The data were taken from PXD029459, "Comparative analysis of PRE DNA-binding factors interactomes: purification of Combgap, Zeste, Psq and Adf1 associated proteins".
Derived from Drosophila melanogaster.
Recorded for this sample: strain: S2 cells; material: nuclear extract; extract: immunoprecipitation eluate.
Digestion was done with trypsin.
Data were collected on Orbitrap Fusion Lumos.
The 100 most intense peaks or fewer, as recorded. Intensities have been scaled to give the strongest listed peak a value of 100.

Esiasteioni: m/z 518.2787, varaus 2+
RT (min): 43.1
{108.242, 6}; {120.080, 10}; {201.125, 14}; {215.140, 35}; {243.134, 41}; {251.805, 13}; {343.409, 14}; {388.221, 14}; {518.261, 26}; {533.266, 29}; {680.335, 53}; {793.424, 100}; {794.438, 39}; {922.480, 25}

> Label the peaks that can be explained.
imm. F	120.080
a2	215.140
b2	243.134
y4	533.266
y5	680.335
y6	793.424
y7	922.480

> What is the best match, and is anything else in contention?
1) LELFTQER (almost certain, 98%)

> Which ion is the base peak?
Ion y6 is the peak at m/z 793.424: the last 6 residues (LFTQER), charge 1+.

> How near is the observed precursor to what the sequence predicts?
The calculated value is m/z 518.2771, and the resulting error is +3.1 ppm.

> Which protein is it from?
Protein lava lamp (lva, Q8MSS1), residues 669 to 676.

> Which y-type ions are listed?
y4, y5, y6 and y7.